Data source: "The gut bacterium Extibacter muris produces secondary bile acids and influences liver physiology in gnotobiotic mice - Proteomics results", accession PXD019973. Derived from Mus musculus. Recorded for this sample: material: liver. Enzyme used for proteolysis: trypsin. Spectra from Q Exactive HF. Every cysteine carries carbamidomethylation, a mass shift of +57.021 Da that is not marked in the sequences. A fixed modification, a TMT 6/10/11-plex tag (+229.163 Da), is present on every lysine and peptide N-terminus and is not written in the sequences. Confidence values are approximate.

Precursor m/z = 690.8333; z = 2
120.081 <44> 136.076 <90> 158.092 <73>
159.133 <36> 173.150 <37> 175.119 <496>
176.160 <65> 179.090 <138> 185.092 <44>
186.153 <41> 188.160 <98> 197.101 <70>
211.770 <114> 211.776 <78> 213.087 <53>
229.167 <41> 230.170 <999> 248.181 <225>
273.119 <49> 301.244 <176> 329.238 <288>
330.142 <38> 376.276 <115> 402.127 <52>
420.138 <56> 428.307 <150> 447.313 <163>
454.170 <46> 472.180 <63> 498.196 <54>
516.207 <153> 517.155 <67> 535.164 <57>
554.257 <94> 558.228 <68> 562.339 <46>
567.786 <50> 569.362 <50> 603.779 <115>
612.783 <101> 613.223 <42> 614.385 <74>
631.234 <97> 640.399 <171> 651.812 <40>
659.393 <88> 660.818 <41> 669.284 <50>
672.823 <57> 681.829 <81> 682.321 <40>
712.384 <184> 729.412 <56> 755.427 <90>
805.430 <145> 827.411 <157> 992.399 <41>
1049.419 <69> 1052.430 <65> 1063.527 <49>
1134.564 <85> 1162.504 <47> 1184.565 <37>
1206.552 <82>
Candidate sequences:
#1 VVFDDTYDR with a sodium ion in place of a proton (+21.982 Da) (unlocalised), good
Source protein: Carbonic anhydrase 3 (Ca3, P16015); Residues: 68-76; Taxon: Mus musculus; Neutral mass: 1379.652 Da
Marked peaks: {"120.081": "imm(F)", "136.076": "imm(Y)", "158.092": "y1-NH3", "175.119": "y1", "230.170": "tag ion", "273.119": "y2-NH3", "301.244": "a1", "329.238": "b1", "428.307": "b2", "517.155": "D(+21.98)DTY internal", "554.257": "y4", "669.284": "y5", "681.829": "precursor-H2O++", "682.321": "precursor-NH3++", "712.384": "b4", "827.411": "b5", "1052.430": "y8", "1206.552": "b8"}